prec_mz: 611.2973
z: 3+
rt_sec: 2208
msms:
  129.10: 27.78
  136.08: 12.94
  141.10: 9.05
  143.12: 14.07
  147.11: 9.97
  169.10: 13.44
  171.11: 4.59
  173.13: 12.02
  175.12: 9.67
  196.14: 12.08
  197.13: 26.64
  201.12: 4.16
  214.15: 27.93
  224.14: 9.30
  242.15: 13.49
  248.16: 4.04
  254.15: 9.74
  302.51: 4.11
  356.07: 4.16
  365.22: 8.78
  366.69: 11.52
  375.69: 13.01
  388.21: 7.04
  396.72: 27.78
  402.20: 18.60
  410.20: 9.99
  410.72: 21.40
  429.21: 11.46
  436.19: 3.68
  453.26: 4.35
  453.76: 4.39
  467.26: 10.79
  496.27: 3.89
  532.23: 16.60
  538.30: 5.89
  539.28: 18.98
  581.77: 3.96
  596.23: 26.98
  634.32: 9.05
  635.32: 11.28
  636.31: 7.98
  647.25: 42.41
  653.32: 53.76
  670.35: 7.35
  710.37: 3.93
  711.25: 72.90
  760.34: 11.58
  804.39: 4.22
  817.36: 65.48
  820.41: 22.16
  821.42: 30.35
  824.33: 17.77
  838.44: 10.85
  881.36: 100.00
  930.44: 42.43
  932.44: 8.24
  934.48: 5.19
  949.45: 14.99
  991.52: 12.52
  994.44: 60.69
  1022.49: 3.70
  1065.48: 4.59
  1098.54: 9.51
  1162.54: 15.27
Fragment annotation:
* 175.12 = y1
* 436.19 = y3
* 596.23 = y4
* 711.25 = y5
* 824.33 = y6
* 881.36 = y7
* 994.44 = y8
* 1065.48 = y9
* 1162.54 = y10
* 581.77 = y10++
* 760.34 = y13++
* 242.15 = b2
* 670.35 = b6
* 838.44 = b8
* 532.23 = y4-CH4SO
* 647.25 = y5-CH4SO
* 817.36 = y7-CH4SO
* 930.44 = y8-CH4SO
* 1098.54 = y10-CH4SO
* 224.14 = b2-H2O
* 410.20 = b4-H2O
* 538.30 = b5-H2O
* 539.28 = b5-NH3
* 653.32 = b6-NH3
* 375.69 = b7-NH3++
* 821.42 = b8-NH3
* 410.72 = b8-H2O++
* 467.26 = b9-H2O++
* 991.52 = b10-NH3
* 214.15 = a2
* 141.10 = PA-CO internal
* 143.12 = LG-CO internal
* 169.10 = PA internal
* 171.11 = LG internal
* 429.21 = ADKN internal
Possible identities: {"QLADKNPALGIDC[+57.0215]M[+15.9949]NR": "near certain"}
Chemical formula: C74H126N24O26S2 | Calculated monoisotopic mass: 1830.8717 Da | Precursor error: -0.9 ppm | Explained intensity: 72% | Species: Nasonia vitripennis | Order not shown by the fragments: Q1-L2, D4-N6, M14-N15

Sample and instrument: Species: Nasonia vitripennis. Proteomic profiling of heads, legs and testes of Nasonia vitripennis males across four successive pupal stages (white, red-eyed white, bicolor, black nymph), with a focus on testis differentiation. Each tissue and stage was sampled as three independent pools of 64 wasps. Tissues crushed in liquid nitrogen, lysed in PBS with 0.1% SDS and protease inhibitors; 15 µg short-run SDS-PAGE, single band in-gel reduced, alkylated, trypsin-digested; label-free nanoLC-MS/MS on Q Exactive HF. Digestion protease: trypsin. The data come from Q Exactive HF.